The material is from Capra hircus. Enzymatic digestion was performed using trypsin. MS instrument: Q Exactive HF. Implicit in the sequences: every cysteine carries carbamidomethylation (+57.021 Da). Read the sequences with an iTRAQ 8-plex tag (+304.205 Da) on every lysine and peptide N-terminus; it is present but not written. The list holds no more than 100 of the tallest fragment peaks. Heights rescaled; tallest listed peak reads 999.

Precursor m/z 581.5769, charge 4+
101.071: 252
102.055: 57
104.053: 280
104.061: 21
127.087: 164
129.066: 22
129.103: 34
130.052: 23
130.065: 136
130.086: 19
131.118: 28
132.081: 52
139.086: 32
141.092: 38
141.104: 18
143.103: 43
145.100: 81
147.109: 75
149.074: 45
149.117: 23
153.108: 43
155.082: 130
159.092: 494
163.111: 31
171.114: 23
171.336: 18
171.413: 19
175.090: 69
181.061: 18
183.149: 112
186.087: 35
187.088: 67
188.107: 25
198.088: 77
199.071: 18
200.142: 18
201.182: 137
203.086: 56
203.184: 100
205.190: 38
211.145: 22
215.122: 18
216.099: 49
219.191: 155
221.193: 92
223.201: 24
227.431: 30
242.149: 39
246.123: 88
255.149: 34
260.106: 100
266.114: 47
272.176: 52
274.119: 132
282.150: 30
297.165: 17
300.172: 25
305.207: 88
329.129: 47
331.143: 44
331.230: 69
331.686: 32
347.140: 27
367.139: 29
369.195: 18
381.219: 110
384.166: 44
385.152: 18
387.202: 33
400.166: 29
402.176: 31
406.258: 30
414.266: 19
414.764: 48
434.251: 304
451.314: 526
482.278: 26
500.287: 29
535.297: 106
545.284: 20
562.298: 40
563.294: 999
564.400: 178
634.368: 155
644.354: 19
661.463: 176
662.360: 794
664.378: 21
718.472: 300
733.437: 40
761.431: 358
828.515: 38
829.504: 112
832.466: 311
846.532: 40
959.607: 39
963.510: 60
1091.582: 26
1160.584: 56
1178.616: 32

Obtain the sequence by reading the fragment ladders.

From precursor m/z 581.5769 and charge 4+, the neutral mass comes to 2322.278 Da.

y series, read from the C-terminus, starting from water plus a proton (19.018):
y1 451.314: +432.296 = K(+304.21)
y2 564.400: +113.086 = L/I
y3 661.463: +97.063 = P
y4 718.472: +57.009 = G
y5 846.532: +128.060 = Q
y6 959.607: +113.075 = L/I
MH+ minus the last y ion: 1363.68 = a gap of unknown composition

The b ladder begins at 1.007 (a proton) and is read from the N-terminus:
b1 434.251: +433.244 = E with the terminal +304.21
b2 563.294: +129.043 = E
b3 662.360: +99.066 = V
b4 761.431: +99.071 = V
b5 832.466: +71.035 = A
b6 963.510: +131.044 = M
b7 1091.582: +128.072 = Q
b8 1178.616: +87.034 = S

From b 1178.616, y 959.607 and the neutral mass: 186.07 = W

Record: peptide EEVVAMQSWLQGPLK, matched; mass 2322.287 Da, calculated. Note that the steps do not separate L from I.

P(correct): 99%
Labelled peaks:
451.314 y1
564.400 y2
661.463 y3
331.230 y3 2+
718.472 y4
846.532 y5
959.607 y6
434.251 b1
563.294 b2
662.360 b3
761.431 b4
832.466 b5
963.510 b6
1091.582 b7
1178.616 b8
829.504 y5-NH3
545.284 b2-H2O
644.354 b3-H2O
1160.584 b8-H2O
406.258 a1
535.297 a2
634.368 a3
733.437 a4
127.087 internal GP-CO
155.082 internal GP
175.090 internal AM-CO
186.087 internal QG
198.088 internal QS-H2O
203.086 internal AM
216.099 internal QS
242.149 internal LQ
246.123 internal SW-CO
260.106 internal MQ
274.119 internal SW
331.143 internal AMQ
384.166 internal QSW-H2O
387.202 internal SWL
402.176 internal QSW
101.071 immonium Q
102.055 immonium E
104.053 immonium M
159.092 immonium W